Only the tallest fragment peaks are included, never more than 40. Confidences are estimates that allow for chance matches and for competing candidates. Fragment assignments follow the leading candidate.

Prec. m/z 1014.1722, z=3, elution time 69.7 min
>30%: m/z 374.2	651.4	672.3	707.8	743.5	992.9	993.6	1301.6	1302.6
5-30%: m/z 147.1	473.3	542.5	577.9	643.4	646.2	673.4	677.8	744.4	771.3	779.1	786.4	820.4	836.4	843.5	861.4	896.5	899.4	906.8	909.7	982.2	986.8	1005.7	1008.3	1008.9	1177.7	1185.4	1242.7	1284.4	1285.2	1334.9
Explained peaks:
147.1	y1 +K
374.2	y4 +GAV
473.3	y5 +V
643.4	y7 +AV
677.8	y13 2+
672.3	b6
786.4	b8 +GG
899.4	b9 +L
1301.6	b13
651.4	b13 2+
707.8	b14 2+ +L
743.5	b15 2+ +A
779.1	b16 2+ +A
843.5	b17 2+ +E
992.9	b20-H2O 2+
771.3	y8 or y23 3+
673.4	b6 13C
Shortlist:
- RLEASDGGLDSAELAAELGM[+15.9949]EHQAVVGAVK via the M+1 peak 85%
- RLEASDGGLDSAELAAELGM[+15.9949]EHQ[+0.9840]AVVGAVK 5%
The 1 Da shift has two readings: isotope or deamidation.
Modifications: oxidation on M20; Chemical formula: C127H211N37O47S; Protein match: Phenylalanine--tRNA ligase alpha subunit (FARSA, Q9Y285); Residues: 13-42; Taxon: Homo sapiens

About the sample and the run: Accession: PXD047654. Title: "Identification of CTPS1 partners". The sample material stems from Homo sapiens. Sample details: strain: HEK293T; material: cells; extract: GFP-Trap immunoprecipitate, on-bead tryptic digest. Digestion: trypsin. MS/MS on Orbitrap Fusion, fragmentation by HCD. Low-resolution MS/MS; allow 0.5 m/z on fragment masses.